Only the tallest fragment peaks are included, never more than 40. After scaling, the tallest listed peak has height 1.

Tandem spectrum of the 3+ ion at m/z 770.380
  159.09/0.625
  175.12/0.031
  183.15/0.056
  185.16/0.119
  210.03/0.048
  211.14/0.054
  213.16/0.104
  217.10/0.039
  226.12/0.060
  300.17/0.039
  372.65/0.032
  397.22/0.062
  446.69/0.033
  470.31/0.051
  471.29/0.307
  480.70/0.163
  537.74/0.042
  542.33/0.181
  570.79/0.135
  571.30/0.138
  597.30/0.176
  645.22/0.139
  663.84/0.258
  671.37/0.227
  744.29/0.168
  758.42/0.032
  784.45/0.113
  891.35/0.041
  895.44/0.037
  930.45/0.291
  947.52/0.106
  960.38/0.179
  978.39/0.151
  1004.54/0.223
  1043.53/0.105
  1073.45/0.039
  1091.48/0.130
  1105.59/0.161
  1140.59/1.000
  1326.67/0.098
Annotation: y5 = 471.29, y6 = 542.33, y7 = 671.37, y8 = 784.45, y9 = 947.52, y10 = 1004.54, y11 = 1105.59, b6 = 645.22, b7 = 744.29, b7++ = 372.65, b8 = 891.35, b9 = 978.39, b10 = 1091.48, b9-H2O = 960.38, b9-H2O++ = 480.70, b10-H2O = 1073.45, int(PAG) = 226.12
Possible sequences: {"HGGDDYVFSLLTGYLEAPAGVK": "fairly confident, 90%"}
Modified residues: none; Molecular formula: C106H157N25O33; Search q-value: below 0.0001; From protein: Cytochrome c domain-containing protein (cyc-1, Q18853); Observed mass: 2308.118 Da; Order not shown by the fragments: H1-Y6, P18-K22
Apparently also in the isolation window: VLWPLWFGTYTR (2+), giving y1 = 175.12, b2 = 213.16, y5 = 597.30, y7 = 930.45, y8 = 1043.53, y9 = 1140.59, y10 = 1326.67

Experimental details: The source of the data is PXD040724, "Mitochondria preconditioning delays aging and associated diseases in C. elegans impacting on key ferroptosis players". Sample organism: Caenorhabditis elegans. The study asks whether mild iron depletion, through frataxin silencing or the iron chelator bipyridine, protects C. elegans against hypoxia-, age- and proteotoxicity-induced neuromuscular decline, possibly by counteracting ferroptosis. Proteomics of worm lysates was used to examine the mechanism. Conditions of this sample: material: whole worms; extract: tryptic digest of worm lysate. Protease used: trypsin. Which instrument? Q Exactive.